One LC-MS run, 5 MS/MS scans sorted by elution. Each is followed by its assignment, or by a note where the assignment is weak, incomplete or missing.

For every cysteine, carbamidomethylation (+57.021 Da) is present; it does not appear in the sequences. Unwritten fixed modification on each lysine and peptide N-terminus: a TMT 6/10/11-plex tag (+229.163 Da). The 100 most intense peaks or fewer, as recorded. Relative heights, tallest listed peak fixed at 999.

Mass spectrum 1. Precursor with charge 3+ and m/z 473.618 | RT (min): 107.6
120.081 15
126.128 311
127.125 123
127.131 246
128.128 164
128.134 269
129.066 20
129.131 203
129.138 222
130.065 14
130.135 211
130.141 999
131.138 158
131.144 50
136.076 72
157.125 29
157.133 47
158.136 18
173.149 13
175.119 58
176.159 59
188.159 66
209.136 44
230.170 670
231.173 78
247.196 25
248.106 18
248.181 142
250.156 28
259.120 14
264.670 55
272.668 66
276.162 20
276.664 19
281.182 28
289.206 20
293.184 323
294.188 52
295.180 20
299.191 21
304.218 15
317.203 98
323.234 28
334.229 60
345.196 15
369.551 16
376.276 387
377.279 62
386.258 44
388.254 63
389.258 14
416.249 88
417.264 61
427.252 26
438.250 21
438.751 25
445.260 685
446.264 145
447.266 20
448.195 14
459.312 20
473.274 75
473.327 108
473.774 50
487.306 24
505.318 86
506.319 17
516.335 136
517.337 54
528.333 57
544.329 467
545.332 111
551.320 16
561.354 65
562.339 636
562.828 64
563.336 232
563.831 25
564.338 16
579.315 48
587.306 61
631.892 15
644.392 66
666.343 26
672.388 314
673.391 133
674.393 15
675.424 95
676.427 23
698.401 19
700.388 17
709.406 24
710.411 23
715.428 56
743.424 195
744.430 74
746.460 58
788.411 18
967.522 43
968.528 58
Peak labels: 376.276 y1 +K, 505.318 y2 +E, 562.339 y3 +G, 675.424 y4 +I, 746.460 y5 +A, 317.203 b1 +S, 445.260 b2 +Q, 544.329 b3 +V, 672.388 b4 +Q, 743.424 b5 +A, 487.306 y2-18, 272.668 y3-18^2, 427.252 b2-18, 289.206 a1, 417.264 a2, 516.335 a3, 644.392 a4, 715.428 a5, 230.170 whole tag, 126.128 tag reporter, 127.125 tag reporter, 127.131 tag reporter, 128.128 tag reporter, 128.134 tag reporter, 129.131 tag reporter, 129.138 tag reporter, 130.135 tag reporter, 130.141 tag reporter, 131.138 tag reporter, 131.144 tag reporter, 231.173 whole tag M+1, 377.279 y1 M+1, 446.264 b2 M+1, 447.266 b2 M+2, 506.319 y2 M+1, 517.337 a3 M+1, 545.332 b3 M+1, 673.391 b4 M+1, 674.393 b4 M+2, 676.427 y4 M+1, 744.430 b5 M+1
Suggested sequence: SQVQAIGEK isolated at M+1
Chance of being right: 0.99

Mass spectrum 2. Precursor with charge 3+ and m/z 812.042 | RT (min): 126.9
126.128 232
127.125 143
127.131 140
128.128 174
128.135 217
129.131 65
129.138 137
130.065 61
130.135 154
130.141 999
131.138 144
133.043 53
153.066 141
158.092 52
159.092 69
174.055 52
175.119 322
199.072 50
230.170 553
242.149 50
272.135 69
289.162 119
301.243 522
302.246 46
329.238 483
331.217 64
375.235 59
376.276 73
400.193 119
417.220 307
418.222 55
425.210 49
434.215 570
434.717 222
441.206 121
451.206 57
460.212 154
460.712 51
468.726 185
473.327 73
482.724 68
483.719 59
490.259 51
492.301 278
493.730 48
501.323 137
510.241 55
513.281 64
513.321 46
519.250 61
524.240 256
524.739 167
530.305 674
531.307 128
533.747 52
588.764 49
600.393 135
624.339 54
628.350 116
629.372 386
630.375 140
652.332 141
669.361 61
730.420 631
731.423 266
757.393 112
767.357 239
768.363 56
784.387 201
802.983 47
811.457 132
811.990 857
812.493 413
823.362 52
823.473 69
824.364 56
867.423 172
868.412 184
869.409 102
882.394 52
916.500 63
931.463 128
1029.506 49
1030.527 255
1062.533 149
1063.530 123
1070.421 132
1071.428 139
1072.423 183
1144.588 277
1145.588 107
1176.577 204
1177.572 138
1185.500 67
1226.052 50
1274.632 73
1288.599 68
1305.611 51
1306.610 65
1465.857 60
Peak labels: 175.119 y1 +R, 289.162 y2 +N, 417.220 y3 +Q, 530.305 y4 +I, 629.372 y5 +V, 730.420 y6 +T, 1062.533 y9 +GGW(+31.99), 1176.577 y10 +N, 1305.611 y11 +E, 329.238 b1 +V, 492.301 b2 +Y, 652.332 b3 +C, 767.357 b4 +D, 158.092 y1-17, 272.135 y2-17, 400.193 y3-17, 513.281 y4-17, 931.463 y7-17, 1288.599 y11-17, 301.243 a1, 624.339 a3, 242.149 IQ internal, 133.043 imm. C(cam), 159.092 imm. W, 230.170 whole tag, 126.128 tag reporter, 127.125 tag reporter, 127.131 tag reporter, 128.128 tag reporter, 128.135 tag reporter, 129.131 tag reporter, 129.138 tag reporter, 130.135 tag reporter, 130.141 tag reporter, 131.138 tag reporter, 302.246 a1 M+1, 418.222 y3 M+1, 531.307 y4 M+1, 630.375 y5 M+1, 731.423 y6 M+1, 768.363 b4 M+1, 1063.530 y9 M+1, 1177.572 y10 M+1, 1306.610 y11 M+1
Suggested sequence: VYCDM(+15.99)NTENGGW(+31.99)TVIQNR
Chance of being right: 0.85

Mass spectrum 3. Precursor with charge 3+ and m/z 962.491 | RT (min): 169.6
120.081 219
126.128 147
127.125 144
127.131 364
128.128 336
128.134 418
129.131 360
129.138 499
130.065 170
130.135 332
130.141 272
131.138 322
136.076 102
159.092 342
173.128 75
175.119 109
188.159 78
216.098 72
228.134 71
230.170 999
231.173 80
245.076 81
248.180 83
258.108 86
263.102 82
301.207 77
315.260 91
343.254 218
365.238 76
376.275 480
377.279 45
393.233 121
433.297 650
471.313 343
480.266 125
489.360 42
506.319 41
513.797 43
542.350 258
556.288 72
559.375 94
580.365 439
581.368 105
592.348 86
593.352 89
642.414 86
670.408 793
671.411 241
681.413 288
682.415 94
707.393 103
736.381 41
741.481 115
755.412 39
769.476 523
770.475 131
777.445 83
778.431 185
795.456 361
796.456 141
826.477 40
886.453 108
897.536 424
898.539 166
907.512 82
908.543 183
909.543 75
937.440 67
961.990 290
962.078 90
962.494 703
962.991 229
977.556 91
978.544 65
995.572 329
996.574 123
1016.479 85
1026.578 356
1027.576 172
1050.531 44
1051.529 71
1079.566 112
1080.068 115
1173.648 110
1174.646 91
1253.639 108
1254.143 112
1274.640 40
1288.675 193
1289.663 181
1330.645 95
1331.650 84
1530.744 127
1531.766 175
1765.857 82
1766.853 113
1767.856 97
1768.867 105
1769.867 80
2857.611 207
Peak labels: 376.275 y1 +K, 433.297 y2 +G, 580.365 y3 +F, 681.413 y4 +T, 795.456 y5 +N, 908.543 y6 +L, 995.572 y7 +S, 343.254 b1 +L, 471.313 b2 +Q, 542.350 b3 +A, 670.408 b4 +Q, 769.476 b5 +V, 897.536 b6 +Q, 1026.578 b7 +E, 1173.648 b8 +F, 1288.675 b9 +D, 1531.766 b11 +EN, 777.445 y5-18, 778.431 y5-17, 977.556 y7-18, 978.544 y7-17, 315.260 a1, 642.414 a4, 741.481 a5, 216.098 NT internal, 228.134 QV internal, 245.076 DE internal, 258.108 QE internal, 263.102 FD internal, 120.081 imm. F, 159.092 imm. W, 230.170 whole tag, 126.128 tag reporter, 127.125 tag reporter, 127.131 tag reporter, 128.128 tag reporter, 128.134 tag reporter, 129.131 tag reporter, 129.138 tag reporter, 130.135 tag reporter, 130.141 tag reporter, 131.138 tag reporter, 231.173 whole tag M+1, 377.279 y1 M+1, 581.368 y3 M+1, 671.411 b4 M+1, 682.415 y4 M+1, 770.475 b5 M+1, 796.456 y5 M+1, 898.539 b6 M+1, 909.543 y6 M+1, 996.574 y7 M+1, 1027.576 b7 M+1, 1174.646 b8 M+1
Suggested sequence: LQAQVQEFDENDGWSLNTFGK isolated at M+1
Chance of being right: 0.99

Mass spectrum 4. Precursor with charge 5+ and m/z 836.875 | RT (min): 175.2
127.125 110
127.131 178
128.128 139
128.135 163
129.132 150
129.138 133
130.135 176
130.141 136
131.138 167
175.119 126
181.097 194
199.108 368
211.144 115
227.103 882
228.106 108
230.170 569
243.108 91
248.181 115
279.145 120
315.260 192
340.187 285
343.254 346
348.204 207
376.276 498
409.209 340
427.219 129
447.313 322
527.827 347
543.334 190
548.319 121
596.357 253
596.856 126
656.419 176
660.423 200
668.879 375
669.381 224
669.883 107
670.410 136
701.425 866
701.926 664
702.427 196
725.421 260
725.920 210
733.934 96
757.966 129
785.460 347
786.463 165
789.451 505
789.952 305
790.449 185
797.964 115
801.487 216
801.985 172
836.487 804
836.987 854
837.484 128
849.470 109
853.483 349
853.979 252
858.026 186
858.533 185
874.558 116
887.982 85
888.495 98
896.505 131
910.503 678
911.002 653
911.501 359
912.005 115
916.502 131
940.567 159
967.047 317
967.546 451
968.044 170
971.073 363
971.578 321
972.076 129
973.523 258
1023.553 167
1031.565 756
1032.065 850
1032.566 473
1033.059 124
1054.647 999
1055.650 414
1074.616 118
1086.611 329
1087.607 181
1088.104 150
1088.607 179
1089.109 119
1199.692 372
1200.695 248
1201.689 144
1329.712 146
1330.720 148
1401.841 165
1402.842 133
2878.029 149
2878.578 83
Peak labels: 376.276 y1 +K, 447.313 y2 +A, 660.423 y4 +NV, 874.558 y6 +IT, 343.254 b1 +I, 543.334 b3 +AE, 656.419 b4 +L, 785.460 b5 +E, 916.502 b6 +M, 973.523 b7 +G, 1086.611 b8 +L, 1199.692 b9 +L, 668.879 b10^2 +H, 725.421 b11^2 +L, 789.451 b12^2 +Q, 853.483 b13^2 +Q, 910.503 b14^2 +N, 967.047 b15^2 +I, 1031.565 b16^2 +E, 1054.647 y8-64, 1401.841 y11-64, 315.260 a1, 340.187 EIP internal, 348.204 PIH internal, 427.219 PEIS internal, 230.170 whole tag, 127.125 tag reporter, 127.131 tag reporter, 128.128 tag reporter, 128.135 tag reporter, 129.132 tag reporter, 129.138 tag reporter, 130.135 tag reporter, 130.141 tag reporter, 131.138 tag reporter, 669.381 b10^2 M+1, 669.883 b10^2 M+2, 725.920 b11^2 M+1, 786.463 b5 M+1, 789.952 b12^2 M+1, 790.449 b12^2 M+2, 853.979 b13^2 M+1, 911.002 b14^2 M+1, 911.501 b14^2 M+2, 912.005 b14^2 M+3, 967.546 b15^2 M+1, 968.044 b15^2 M+2, 1032.065 b16^2 M+1, 1032.566 b16^2 M+2, 1033.059 b16^2 M+3, 1055.650 y8-64 M+1, 1087.607 b8 M+1, 1088.607 b8 M+2, 1200.695 b9 M+1, 1201.689 b9 M+2, 1402.842 y11-64 M+1
Suggested sequence: IAELEMGLLHLQQNIEIPEISLPIHPM(+15.99)ITNVAK isolated at M+1
Chance of being right: 0.80
Next best: IAELEMGLLHLQQNIEIPEISLP(+15.99)IHPMITNVAK isolated at M+1 (prob. 0.05); IAELEMGLLHLQQNIEIPEISLPIHP(+15.99)MITNVAK isolated at M+1 (prob. 0.05); IAELEMGLLHLQQNIEIP(+15.99)EISLPIHPMITNVAK isolated at M+1 (prob. 0.05)

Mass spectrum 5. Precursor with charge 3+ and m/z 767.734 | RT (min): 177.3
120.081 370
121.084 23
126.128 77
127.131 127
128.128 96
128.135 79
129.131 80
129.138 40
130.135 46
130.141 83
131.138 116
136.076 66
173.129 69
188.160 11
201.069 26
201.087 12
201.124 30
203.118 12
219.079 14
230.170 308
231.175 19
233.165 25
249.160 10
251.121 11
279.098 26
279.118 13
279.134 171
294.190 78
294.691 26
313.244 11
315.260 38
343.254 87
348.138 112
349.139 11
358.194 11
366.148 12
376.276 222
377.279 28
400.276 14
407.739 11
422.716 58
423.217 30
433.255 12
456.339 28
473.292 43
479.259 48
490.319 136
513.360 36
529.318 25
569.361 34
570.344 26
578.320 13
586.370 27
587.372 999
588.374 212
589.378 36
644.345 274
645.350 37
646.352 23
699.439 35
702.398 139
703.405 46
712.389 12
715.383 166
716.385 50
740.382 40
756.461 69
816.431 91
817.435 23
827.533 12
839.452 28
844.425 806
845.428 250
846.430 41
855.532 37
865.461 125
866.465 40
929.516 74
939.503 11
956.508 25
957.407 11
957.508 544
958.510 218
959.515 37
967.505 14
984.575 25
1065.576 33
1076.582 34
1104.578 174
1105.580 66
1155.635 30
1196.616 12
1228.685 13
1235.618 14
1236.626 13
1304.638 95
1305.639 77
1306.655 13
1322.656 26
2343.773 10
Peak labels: 376.276 y1 +K, 490.319 y2 +N, 587.372 y3 +P, 294.190 y3^2, 702.398 y4 +D, 865.461 y5 +Y, 1065.576 y7 +SL, 1196.616 y8 +M, 343.254 b1 +I, 400.276 b2 +G, 529.318 b3 +E, 644.345 b4 +D, 715.383 b5 +A, 844.425 b6 +E, 957.508 b7 +L, 1104.578 b8 +F, 1235.618 b9 +M, 1322.656 b10 +S, 473.292 y2-17, 569.361 y3-18, 570.344 y3-17, 939.503 b7-18, 1304.638 b10-18, 315.260 a1, 816.431 a6, 929.516 a7, 1076.582 a8, 173.129 SL-28 internal, 201.069 MS-18 internal, 201.087 AE internal, 201.124 SL internal, 219.079 MS internal, 251.121 FM-28 internal, 279.098 YD internal, 279.118 FM internal, 348.138 FMS-18 internal, 366.148 FMS internal, 120.081 imm. F, 136.076 imm. Y, 230.170 whole tag, 126.128 tag reporter, 127.131 tag reporter, 128.128 tag reporter, 128.135 tag reporter, 129.131 tag reporter, 129.138 tag reporter, 130.135 tag reporter, 130.141 tag reporter, 131.138 tag reporter, 121.084 imm. F M+1, 231.175 whole tag M+1, 294.691 y3^2 M+1, 349.139 FMS-18 internal M+1, 377.279 y1 M+1, 588.374 y3 M+1, 589.378 y3 M+2, 645.350 b4 M+1, 646.352 b4 M+2, 703.405 y4 M+1, 716.385 b5 M+1, 817.435 a6 M+1, 845.428 b6 M+1, 846.430 b6 M+2, 866.465 y5 M+1, 958.510 b7 M+1, 959.515 b7 M+2, 1105.580 b8 M+1, 1236.626 b9 M+1, 1305.639 b10-18 M+1
Suggested sequence: IGEDAELFMSLYDPNK isolated at M+1
Chance of being right: 0.99

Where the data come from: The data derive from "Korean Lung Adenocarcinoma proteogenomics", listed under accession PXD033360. Taxonomy: Homo sapiens. The sample: material: lung tissue; clinical group: never-smoker lung adenocarcinoma without EGFR or ALK alteration; extract: tryptic peptides, high-pH reversed-phase fraction, global proteome; fraction: 16. Protein cleavage by trypsin. Instrument: Q Exactive; fragmentation: HCD.